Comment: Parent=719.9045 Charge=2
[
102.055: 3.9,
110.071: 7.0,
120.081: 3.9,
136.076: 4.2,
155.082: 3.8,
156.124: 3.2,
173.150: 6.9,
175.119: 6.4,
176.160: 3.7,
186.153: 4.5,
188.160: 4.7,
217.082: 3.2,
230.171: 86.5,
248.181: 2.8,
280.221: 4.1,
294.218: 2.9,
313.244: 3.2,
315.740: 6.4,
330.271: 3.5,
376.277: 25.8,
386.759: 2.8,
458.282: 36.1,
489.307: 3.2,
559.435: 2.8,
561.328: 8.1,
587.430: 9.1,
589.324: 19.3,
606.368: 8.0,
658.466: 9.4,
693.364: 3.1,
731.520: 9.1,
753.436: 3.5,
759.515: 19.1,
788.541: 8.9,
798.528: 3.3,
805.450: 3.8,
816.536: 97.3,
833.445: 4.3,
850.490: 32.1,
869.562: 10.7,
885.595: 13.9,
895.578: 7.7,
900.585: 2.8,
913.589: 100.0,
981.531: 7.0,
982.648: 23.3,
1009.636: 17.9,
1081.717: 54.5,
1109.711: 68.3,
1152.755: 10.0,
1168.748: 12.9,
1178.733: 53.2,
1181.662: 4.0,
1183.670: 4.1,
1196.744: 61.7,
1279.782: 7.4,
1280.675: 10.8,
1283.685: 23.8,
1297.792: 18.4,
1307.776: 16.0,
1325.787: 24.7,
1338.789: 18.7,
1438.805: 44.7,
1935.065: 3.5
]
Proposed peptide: (tmt)-K(succ)MPFTEK(tmt) (confidence 40%); else none of these (confidence 60%)
Neutral mass: 1437.794 Da
Ion assignments:
ion	m/z
y(1)	376.277
y(3)	606.368
y(4)	753.436
y(5)	850.490
y(6)	981.531
b(1)	458.282
b(2)	589.324
b(4)	833.445
a(2)	561.328
a(4)	805.450
prec	1438.805
immonium E	102.055
immonium F	120.081
intact tag	230.171

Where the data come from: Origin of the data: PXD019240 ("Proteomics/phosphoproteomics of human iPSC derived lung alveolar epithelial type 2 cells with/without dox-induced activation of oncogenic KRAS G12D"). The sample derives from Homo sapiens. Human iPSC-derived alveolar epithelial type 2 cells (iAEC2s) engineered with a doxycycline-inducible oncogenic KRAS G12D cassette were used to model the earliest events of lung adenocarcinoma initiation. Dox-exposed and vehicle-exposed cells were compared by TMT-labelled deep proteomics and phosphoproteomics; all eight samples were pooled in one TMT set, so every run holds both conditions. Recorded for this sample: strain: iPSC line with NKX2-1 GFP and SFTPC tdTomato reporters; material: iPSC-derived alveolar epithelial type 2 cells; genotype: doxycycline-inducible KRAS G12D in AAVS1; extract: whole proteome; tmt mix: doxycycline vs vehicle. Digested with trypsin. The instrument in this experiment was Q Exactive HF-X. Fragment peaks have been charge-reduced to 1+ wherever their charge could be determined.